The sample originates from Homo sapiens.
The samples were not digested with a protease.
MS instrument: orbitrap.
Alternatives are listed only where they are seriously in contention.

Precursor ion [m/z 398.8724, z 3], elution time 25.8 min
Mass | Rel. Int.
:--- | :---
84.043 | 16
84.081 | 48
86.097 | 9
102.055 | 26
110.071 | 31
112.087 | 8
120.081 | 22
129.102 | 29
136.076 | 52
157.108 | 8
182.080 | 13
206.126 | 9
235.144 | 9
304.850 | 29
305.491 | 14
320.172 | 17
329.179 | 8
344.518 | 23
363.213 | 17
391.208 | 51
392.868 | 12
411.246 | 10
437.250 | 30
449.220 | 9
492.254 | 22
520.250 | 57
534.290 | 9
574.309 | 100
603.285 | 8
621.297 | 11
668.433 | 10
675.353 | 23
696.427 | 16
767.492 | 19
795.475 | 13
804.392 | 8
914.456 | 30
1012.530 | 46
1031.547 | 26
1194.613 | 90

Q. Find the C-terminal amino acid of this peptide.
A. Tyrosine, written Y.

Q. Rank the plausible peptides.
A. RYAETHRVY (0.99)

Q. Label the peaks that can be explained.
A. 182.080: y(1), 437.250: y(3), 574.309: y(4), 675.353: y(5), 804.392: y(6), 320.172: b(2), 391.208: b(3), 520.250: b(4), 621.297: b(5), 914.456: b(7), 329.179: y(5)-H2O++, 603.285: b(5)-H2O, 449.220: b(7)-NH3++, 363.213: a(3), 492.254: a(4), 392.868: prec-H2O+++, 84.043: immonium E-H2O, 102.055: immonium E, 110.071: immonium H, 112.087: immonium R-NH3, 136.076: immonium Y

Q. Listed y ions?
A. y1, y3, y4, y5 and y6.

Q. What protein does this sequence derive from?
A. Serine hydrolase RBBP9 (RBBP9, O75884), residues 83 to 91.

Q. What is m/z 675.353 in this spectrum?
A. That's y(5) at m/z 675.353, in other words the last 5 residues (THRVY), charge 1+.

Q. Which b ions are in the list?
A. b2, b3, b4, b5 and b7.